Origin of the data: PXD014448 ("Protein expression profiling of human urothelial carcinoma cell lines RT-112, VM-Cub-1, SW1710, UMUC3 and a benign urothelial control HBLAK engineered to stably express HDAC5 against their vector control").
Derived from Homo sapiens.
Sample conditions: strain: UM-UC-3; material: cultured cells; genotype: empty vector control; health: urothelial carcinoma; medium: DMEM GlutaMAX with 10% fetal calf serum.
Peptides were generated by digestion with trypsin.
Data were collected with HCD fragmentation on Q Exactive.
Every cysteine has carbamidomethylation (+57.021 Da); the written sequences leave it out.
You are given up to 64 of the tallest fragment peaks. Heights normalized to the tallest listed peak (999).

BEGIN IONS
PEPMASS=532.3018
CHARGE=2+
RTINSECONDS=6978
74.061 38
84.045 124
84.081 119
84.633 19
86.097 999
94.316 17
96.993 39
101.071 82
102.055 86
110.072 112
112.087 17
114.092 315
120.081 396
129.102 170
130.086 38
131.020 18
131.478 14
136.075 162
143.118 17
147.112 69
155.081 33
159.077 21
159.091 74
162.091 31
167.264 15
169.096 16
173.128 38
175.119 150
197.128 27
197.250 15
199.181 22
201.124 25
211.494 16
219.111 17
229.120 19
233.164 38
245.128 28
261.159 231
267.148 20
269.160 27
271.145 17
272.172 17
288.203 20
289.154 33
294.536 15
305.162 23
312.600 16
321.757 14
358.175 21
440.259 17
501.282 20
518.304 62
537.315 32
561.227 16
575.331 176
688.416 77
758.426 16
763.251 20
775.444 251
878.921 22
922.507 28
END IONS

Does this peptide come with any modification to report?
No, nothing to report.

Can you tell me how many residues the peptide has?
It contains 8 residues.

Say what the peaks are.
147.112	y1
261.159	y2
575.331	y4
688.416	y5
229.120	b2
129.102	y1-18
130.086	y1-17
358.175	b3-18
201.124	a2
84.081	immonium K-17
86.097	immonium L/I
120.081	immonium F
159.091	immonium W

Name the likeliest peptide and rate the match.
LDFLWKNK
Match probability: 95%
Not ruled out: none in contention

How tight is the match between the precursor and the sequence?
The expected m/z is 532.3004, making the error +2.7 ppm.